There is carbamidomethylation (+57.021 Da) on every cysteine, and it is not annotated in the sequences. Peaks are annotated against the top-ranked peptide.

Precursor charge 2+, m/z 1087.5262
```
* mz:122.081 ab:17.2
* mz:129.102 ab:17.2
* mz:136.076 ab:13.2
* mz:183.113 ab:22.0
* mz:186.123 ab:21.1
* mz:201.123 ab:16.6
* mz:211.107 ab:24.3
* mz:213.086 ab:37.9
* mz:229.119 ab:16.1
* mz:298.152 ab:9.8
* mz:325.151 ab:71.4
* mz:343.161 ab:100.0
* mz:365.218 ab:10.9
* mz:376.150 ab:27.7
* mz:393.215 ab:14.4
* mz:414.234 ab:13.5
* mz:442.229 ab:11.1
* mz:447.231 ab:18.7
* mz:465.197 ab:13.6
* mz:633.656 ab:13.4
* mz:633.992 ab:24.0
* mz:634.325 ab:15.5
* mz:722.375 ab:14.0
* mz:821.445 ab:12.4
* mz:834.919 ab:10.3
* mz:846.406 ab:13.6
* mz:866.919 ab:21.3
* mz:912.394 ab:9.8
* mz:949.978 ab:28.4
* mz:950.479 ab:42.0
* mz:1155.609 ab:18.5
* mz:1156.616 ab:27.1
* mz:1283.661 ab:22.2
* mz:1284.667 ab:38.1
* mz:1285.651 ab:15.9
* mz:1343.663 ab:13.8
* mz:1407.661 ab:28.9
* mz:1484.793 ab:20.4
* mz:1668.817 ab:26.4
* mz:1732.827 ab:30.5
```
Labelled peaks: no ion series assigned
Rank 1: unidentified

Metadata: Protease used: trypsin. Data were collected with HCD fragmentation on Q Exactive.